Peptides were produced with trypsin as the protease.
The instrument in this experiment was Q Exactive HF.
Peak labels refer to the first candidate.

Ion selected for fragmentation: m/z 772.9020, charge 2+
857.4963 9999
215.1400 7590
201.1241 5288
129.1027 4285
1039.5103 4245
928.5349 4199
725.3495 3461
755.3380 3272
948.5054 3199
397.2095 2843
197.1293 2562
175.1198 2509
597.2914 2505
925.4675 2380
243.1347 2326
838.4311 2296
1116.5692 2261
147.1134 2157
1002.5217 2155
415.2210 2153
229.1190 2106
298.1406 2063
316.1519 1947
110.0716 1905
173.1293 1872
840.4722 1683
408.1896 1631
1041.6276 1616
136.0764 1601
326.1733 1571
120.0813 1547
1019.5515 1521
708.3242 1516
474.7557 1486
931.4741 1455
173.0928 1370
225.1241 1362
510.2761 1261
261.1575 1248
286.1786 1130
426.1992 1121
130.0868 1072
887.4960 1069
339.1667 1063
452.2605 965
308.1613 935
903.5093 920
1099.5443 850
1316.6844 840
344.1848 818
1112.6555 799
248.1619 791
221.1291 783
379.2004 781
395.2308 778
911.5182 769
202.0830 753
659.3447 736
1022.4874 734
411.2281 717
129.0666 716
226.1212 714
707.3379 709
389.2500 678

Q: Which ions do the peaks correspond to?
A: y1+ at 147.1134 | y2+ at 261.1575 | y3+ at 389.2500 | y7+ at 887.4960 | y8+ at 1002.5217 | y9+ at 1116.5692 | y11+ at 1316.6844 | b2+ at 229.1190 | b3+ at 316.1519 | y1-H2O+ at 129.1027 | y1-NH3+ at 130.0868 | y6-NH3++ at 379.2004 | y9-NH3+ at 1099.5443 | b3-H2O+ at 298.1406 | b4-H2O+ at 411.2281 | a2+ at 201.1241

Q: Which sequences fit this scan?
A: DLSLNDLEQQKNK (confidence 0.99)

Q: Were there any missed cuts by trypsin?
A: 1 found, after K11.